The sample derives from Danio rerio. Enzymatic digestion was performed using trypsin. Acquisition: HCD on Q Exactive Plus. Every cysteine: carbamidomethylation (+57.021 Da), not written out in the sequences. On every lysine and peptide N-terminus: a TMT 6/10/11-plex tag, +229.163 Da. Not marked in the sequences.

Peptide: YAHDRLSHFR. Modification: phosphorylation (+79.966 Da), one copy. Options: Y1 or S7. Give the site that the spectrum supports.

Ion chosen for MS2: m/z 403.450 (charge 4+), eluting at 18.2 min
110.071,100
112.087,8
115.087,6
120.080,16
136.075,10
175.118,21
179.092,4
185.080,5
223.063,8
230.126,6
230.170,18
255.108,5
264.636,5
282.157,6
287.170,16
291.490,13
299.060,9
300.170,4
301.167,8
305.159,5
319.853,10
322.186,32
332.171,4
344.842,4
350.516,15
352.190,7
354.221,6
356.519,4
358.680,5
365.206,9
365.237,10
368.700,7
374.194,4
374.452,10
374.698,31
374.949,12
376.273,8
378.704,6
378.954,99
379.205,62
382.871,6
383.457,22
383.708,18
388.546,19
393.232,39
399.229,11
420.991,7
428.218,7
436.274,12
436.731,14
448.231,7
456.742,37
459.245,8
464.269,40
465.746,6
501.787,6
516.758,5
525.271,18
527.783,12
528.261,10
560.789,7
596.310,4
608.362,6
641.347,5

b1 at 393.232, b5++ at 436.731 and b2 at 464.269 will fit S7 but will not fit Y1. Assigned site S7: YAHDRLS[Phospho]HFR.

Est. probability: 0.99
Matched peaks: 175.118 -> y1, 322.186 -> y2, 459.245 -> y3, 230.126 -> y3++, 393.232 -> b1, 464.269 -> b2, 301.167 -> b3++, 358.680 -> b4++, 436.731 -> b5++, 291.490 -> b5+++, 305.159 -> y2-NH3, 528.261 -> y4-H3PO4, 264.636 -> y4-H3PO4++, 641.347 -> y5-H3PO4, 399.229 -> y6-H3PO4++, 456.742 -> y7-H3PO4++, 525.271 -> y8-H3PO4++, 560.789 -> y9-H3PO4++, 428.218 -> b5-NH3++, 527.783 -> b7-H3PO4++, 596.310 -> b8-H3PO4++, 365.237 -> a1, 436.274 -> a2, 378.954 -> precursor-H3PO4++++, 110.071 -> imm(H), 112.087 -> imm(R-NH3), 120.080 -> imm(F), 136.075 -> imm(Y), 230.170 -> tag ion, 379.205 -> precursor-H3PO4++++ isotope